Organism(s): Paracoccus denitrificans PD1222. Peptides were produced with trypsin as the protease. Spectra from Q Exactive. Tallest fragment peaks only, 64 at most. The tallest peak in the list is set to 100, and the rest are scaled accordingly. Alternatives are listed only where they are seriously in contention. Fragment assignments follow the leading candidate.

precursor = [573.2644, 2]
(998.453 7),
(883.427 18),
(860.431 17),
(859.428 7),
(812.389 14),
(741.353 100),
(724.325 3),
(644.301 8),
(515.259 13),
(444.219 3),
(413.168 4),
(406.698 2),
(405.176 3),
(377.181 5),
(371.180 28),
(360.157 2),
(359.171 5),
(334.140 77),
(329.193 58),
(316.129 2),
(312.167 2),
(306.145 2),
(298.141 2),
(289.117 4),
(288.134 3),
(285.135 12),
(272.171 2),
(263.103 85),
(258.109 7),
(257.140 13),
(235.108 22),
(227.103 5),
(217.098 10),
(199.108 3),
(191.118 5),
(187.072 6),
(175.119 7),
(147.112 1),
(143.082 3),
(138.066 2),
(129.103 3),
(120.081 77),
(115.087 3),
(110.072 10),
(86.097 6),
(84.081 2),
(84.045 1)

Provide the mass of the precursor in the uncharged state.
Multiplying (m/z − 1.00728) by 2 gives a neutral mass of 1144.514 Da.

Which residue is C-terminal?
Arginine [R].

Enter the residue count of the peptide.
A total of 11 residues.

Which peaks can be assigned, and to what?
ion	m/z
y1 +R	175.119
y2 +P	272.171
y3 +G	329.193
y4 +D	444.219
y5 +A	515.259
y6 +E	644.301
y7 +P	741.353
y7(2+)	371.180
y8 +A	812.389
y8(2+)	406.698
y9 +A	883.427
y10 +D	998.453
b2 +FD	263.103
b3 +A	334.140
b4 +A	405.176
y3-17	312.167
y7-17	724.325
b3-18	316.129
a2	235.108
a3	306.145
a4	377.181
int. AA-28	115.087
int. AA	143.082
int. DA	187.072
int. PE-28	199.108
int. PE	227.103
int. DAA	258.109
int. APE	298.141
int. PEAD	413.168
imm E-18	84.045
imm F	120.081

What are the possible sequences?
FDAAPEADGPR
ID confidence: secure, 99%
Close rivals: -

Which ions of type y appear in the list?
y1, y2, y3, y4, y5, y6, y7, y8, y9 and y10.

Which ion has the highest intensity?
The m/z 741.353 peak is y7, meaning the last 7 residues (PEADGPR), charge 1+.

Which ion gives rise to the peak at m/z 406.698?
The ion at m/z 406.698 is y8(2+), corresponding to the last 8 residues (APEADGPR), charge 2+.

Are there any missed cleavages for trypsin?
There are none.